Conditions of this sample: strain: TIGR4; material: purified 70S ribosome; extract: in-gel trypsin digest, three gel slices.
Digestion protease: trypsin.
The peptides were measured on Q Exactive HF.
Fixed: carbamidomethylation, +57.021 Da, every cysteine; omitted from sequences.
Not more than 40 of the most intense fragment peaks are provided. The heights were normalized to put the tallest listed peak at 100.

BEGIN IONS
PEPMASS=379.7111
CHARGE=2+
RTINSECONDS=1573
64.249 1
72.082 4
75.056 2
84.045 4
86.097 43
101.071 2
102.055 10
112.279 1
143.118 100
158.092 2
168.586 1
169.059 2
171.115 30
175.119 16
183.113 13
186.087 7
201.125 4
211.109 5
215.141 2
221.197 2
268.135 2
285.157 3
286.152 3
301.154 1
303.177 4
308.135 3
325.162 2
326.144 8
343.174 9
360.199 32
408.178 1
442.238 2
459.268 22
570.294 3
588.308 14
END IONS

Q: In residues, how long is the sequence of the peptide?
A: 7 amino acid residues.

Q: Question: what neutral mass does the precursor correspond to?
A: 757.408 Da = 2 × (m/z − 1.00728).

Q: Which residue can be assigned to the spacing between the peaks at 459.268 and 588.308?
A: The spacing of 129.040 matches glutamate (E), whose residue mass is 129.043.

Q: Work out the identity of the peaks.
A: {"y1": 175.119, "y2": 303.177, "y3": 360.199, "y4": 459.268, "y5": 588.308, "b2": 171.115, "y1-NH3": 158.092, "y2-NH3": 286.152, "y3-NH3": 343.174, "y4-NH3": 442.238, "y5-H2O": 570.294, "a2": 143.118, "internal GQ": 186.087, "internal VGQ": 285.157, "imm V": 72.082, "imm E-H2O": 84.045, "imm L/I": 86.097, "imm Q": 101.071, "imm E": 102.055}

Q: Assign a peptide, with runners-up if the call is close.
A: GLEVGQR
How sure: confident, 99%
Close rivals: none found

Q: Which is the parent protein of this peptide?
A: Large ribosomal subunit protein uL2 (rplB, Q97SV2), residues 109 to 115.

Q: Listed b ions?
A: b2.